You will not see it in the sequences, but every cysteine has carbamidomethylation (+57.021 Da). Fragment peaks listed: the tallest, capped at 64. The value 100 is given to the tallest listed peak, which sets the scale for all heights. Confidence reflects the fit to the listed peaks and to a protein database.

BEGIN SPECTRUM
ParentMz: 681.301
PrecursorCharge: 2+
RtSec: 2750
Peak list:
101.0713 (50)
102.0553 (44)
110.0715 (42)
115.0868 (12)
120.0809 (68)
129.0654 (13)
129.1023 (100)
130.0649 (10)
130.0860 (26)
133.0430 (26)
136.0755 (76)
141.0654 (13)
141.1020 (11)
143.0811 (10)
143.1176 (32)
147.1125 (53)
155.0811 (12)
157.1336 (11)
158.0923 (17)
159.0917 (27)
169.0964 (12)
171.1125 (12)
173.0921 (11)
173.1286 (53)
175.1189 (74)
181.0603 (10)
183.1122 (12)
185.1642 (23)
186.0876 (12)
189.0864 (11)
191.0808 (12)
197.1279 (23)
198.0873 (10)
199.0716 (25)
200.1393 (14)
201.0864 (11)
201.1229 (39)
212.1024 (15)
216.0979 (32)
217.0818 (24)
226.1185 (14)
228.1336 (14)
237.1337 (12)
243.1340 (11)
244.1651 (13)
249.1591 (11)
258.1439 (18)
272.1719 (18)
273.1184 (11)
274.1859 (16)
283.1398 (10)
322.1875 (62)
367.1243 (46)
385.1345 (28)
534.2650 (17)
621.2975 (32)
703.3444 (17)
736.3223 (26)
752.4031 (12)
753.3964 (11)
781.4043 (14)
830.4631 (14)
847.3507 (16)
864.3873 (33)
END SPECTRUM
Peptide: (-17.03)-QGSEIQDSPDFR
Chance of being right: 0.99
Elemental formula: C57H84N16O23
Matched intensity: 34%
Backbone bonds with an ion: 7 of 11
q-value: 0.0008
Order taken from the database: Q1-E4, P9-D10
Marked peaks: 101.07 immonium Q | 102.06 immonium E | 120.08 immonium F | 141.07 a2+ | 158.09 y1-NH3+ | 175.12 y1+ | 322.19 y2+ | 367.12 b4-H2O+ | 385.13 b4+ | 534.27 y4+ | 621.30 y5+ | 736.32 y6+ | 847.35 y7-NH3+ | 864.39 y7+

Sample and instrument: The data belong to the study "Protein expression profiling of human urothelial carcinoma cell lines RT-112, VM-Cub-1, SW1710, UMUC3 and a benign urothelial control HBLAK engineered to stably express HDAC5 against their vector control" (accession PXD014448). Taxonomy: Homo sapiens. Cells lysed in urea/thiourea/CHAPS buffer, proteins stacked in acrylamide gel, in-gel trypsin digestion; label-free LC-MS on Ultimate 3000 RSLC with 2 h gradient and Q Exactive Plus, data-dependent top10; MaxQuant LFQ. Protease used: trypsin. Fragmentation mode: HCD.